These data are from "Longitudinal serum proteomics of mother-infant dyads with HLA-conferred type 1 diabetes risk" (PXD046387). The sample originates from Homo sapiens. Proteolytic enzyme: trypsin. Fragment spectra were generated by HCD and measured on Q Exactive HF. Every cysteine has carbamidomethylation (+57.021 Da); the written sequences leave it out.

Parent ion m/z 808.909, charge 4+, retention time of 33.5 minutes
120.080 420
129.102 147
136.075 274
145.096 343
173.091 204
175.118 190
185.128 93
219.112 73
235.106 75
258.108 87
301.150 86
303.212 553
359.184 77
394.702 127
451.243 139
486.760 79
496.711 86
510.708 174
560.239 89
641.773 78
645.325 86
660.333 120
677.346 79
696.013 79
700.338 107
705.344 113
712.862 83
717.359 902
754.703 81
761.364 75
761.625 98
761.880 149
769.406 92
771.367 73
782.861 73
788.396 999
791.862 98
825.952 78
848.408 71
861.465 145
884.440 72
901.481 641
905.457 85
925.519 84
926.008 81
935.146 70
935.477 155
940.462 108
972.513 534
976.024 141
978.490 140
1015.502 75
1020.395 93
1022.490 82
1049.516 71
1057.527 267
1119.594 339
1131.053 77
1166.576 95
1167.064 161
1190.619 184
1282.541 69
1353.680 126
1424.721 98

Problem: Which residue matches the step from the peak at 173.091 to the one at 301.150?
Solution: Gap 128.059: glutamine (Q), residue mass 128.059.

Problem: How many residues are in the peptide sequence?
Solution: It has 30 residues.

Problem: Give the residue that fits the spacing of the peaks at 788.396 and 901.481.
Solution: Subtraction gives 113.085, which matches the residue mass of leucine or isoleucine (L/I) (113.084).

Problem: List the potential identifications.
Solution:
- TAQEGDHGSHVYTKALLAYAFALAGNQDKR	very high

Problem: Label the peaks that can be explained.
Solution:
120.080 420 imm(F)
129.102 147 ?
136.075 274 imm(Y)
145.096 343 a2
173.091 204 b2
175.118 190 y1
185.128 93 internal AL
219.112 73 internal AF
235.106 75 internal AY
258.108 87 internal QE
301.150 86 b3
303.212 553 y2
359.184 77 y6 2+
394.702 127 y7 2+
451.243 139 y8 2+
486.760 79 y9 2+
496.711 86 ?
510.708 174 b10 2+
560.239 89 b11 2+
641.773 78 b12 2+
645.325 86 ?
660.333 120 y5
677.346 79 y12 2+
696.013 79 ?
700.338 107 y6-NH3
705.344 113 b20 3+
712.862 83 y13 2+
717.359 902 y6
754.703 81 ?
761.364 75 ?
761.625 98 ?
761.880 149 ?
769.406 92 y14 2+
771.367 73 y7-NH3
782.861 73 b15-H2O 2+
788.396 999 y7
791.862 98 b15 2+
825.952 78 y15 2+
848.408 71 b16 2+
861.465 145 y16 2+
884.440 72 ?
901.481 641 y8
905.457 85 ?
925.519 84 y17 2+
926.008 81 ?
935.146 70 y26 3+
935.477 155 y26 3+ 13C
940.462 108 b18 2+
972.513 534 y9
976.024 141 y18 2+
978.490 140 ?
1015.502 75 ?
1020.395 93 b10
1022.490 82 ?
1049.516 71 ?
1057.527 267 b20 2+
1119.594 339 y10
1131.053 77 b21 2+
1166.576 95 b22 2+
1167.064 161 ?
1190.619 184 y11
1282.541 69 b12
1353.680 126 y12
1424.721 98 y13

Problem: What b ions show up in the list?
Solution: b2, b3, b10, b11, b12, b15, b16, b18, b20, b21 and b22.

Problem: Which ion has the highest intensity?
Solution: The identity of the m/z 788.396 peak is y7: the last 7 residues (AGNQDKR), charge 1+.

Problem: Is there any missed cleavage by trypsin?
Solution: Missed cleavage count: 2; located after K14 and K29.